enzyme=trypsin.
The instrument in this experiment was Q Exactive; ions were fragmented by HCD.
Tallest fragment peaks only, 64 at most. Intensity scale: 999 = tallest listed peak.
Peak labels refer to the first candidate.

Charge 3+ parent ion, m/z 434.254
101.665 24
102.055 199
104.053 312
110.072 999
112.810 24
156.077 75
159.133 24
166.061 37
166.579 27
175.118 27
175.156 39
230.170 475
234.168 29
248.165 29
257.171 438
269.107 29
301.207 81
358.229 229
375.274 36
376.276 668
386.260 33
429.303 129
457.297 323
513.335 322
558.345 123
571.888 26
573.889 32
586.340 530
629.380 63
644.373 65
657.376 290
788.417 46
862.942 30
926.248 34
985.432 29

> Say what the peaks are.
y1 376.276
y2 513.335
y2++ 257.171
y3 644.373
b1 301.207
b2 358.229
b3 457.297
b4 586.340
b5 657.376
b6 788.417
a3 429.303
a4 558.345
a5 629.380
internal MH 269.107
E immonium 102.055
M immonium 104.053
H immonium 110.072
cleaved tag 230.170

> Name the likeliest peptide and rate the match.
1) (+229.16)-AGVEAMHK(+229.16) (high)

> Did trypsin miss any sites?
No, none.

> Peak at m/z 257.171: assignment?
What appears at m/z 257.171 is y2++, namely the last 2 residues (HK), charge 2+.

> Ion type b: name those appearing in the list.
b1, b2, b3, b4, b5 and b6.